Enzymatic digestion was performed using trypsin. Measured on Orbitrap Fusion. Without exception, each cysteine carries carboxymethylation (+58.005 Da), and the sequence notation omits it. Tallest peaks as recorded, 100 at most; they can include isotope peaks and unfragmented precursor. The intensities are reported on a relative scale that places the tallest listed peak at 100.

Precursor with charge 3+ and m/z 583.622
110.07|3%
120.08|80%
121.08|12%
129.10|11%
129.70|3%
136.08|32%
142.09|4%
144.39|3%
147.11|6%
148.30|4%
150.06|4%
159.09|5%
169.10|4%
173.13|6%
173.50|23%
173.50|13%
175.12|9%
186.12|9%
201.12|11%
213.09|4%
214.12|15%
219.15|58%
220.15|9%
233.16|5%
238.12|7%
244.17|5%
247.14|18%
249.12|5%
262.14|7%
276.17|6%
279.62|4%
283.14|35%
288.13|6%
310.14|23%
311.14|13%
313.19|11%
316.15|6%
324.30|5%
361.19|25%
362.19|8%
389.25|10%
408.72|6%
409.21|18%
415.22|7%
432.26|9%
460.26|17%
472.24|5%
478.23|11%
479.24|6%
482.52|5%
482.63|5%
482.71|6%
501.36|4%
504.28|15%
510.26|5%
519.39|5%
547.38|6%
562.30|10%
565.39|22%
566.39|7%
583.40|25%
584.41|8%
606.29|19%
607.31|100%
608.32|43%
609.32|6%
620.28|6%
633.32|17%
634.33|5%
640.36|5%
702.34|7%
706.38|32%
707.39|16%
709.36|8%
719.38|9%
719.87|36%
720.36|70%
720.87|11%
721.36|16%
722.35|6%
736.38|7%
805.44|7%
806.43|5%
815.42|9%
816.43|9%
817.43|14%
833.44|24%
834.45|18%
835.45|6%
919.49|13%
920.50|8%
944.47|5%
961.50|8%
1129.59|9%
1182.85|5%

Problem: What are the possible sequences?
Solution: FYPPDPAQLSEDITR
How sure: 0.99
Competing matches: none

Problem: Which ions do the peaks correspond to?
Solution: 120.08 (imm. F) | 121.08 (imm. F iso1) | 136.08 (imm. Y) | 175.12 (y(1)) | 186.12 (y(3)-H2O++) | 276.17 (y(2)) | 283.14 (a(2)) | 310.14 (PPD internal) | 313.19 (AQL internal) | 389.25 (y(3)) | 472.24 (y(8)-H2O++) | 478.23 (PPDPA internal) | 479.24 (PPDPA internal iso1) | 504.28 (y(4)) | 606.29 (PPDPAQ internal) | 620.28 (b(5)) | 633.32 (y(5)) | 634.33 (y(5) iso1) | 702.34 (y(6)-H2O) | 719.87 (y(13)++) | 720.36 (y(6)) | 721.36 (y(6) iso1) | 815.42 (y(7)-H2O) | 816.43 (y(7)-H2O iso1) | 833.44 (y(7)) | 834.45 (y(7) iso1) | 835.45 (y(7) iso2) | 944.47 (y(8)-NH3) | 961.50 (y(8)) | 1129.59 (y(10))

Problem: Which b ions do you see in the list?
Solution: b5.

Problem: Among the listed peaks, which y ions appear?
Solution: y1, y2, y3, y4, y5, y6, y7, y8, y10 and y13.

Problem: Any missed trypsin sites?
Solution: Zero missed sites.

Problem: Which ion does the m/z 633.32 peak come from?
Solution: The peak at m/z 633.32 is assigned to y(5), which represents the last 5 residues (EDITR), charge 1+.